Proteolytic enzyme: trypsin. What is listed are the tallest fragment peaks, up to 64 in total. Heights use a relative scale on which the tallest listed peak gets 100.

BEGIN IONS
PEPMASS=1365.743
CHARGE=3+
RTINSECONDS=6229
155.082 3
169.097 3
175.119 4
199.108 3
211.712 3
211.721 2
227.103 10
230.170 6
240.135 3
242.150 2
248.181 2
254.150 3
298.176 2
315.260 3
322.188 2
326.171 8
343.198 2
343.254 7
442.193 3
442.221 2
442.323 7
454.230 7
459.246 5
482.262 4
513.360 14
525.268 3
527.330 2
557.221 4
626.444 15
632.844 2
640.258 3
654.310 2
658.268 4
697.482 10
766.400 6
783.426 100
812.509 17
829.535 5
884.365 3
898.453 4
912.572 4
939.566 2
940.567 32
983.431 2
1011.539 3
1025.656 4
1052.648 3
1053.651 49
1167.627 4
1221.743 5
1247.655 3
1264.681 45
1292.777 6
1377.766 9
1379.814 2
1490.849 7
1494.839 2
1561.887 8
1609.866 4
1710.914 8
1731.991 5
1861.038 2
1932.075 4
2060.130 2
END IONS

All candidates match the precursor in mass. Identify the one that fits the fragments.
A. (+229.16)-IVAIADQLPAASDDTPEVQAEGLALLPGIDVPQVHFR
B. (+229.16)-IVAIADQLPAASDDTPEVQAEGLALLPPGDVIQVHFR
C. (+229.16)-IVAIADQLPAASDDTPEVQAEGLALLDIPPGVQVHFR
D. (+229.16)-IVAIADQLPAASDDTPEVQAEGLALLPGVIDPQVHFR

D - (+229.16)-IVAIADQLPAASDDTPEVQAEGLALLPGVIDPQVHFR.

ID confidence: 99%
Fragment ions:
- 155.082: PG internal
- 169.097: PA internal
- 175.119: y1
- 199.108: TP internal
- 227.103: PE internal
- 230.170: tag ion
- 240.135: PAA internal
- 242.150: QL internal
- 254.150: PGV internal
- 315.260: a1
- 322.188: y2
- 326.171: PEV internal
- 343.254: b1
- 442.193: PAASD internal
- 442.221: y3-NH3
- 442.323: b2
- 454.230: DQLP internal
- 459.246: y3
- 482.262: PGVID internal
- 513.360: b3
- 525.268: PEVQA internal
- 557.221: PAASDD internal
- 626.444: b4
- 632.844: y11²⁺
- 654.310: PEVQAE internal
- 697.482: b5
- 766.400: y6-NH3
- 783.426: y6
- 812.509: b6
- 898.453: y7
- 912.572: a7
- 940.567: b7
- 1011.539: y8
- 1025.656: a8
- 1053.651: b8
- 1167.627: y10
- 1221.743: b10
- 1247.655: y11-NH3
- 1264.681: y11
- 1292.777: b11
- 1377.766: y12
- 1379.814: b12
- 1490.849: y13
- 1494.839: b13
- 1561.887: y14
- 1609.866: b14
- 1710.914: b15
- 1731.991: y16
- 1861.038: y17
- 1932.075: y18
- 2060.130: y19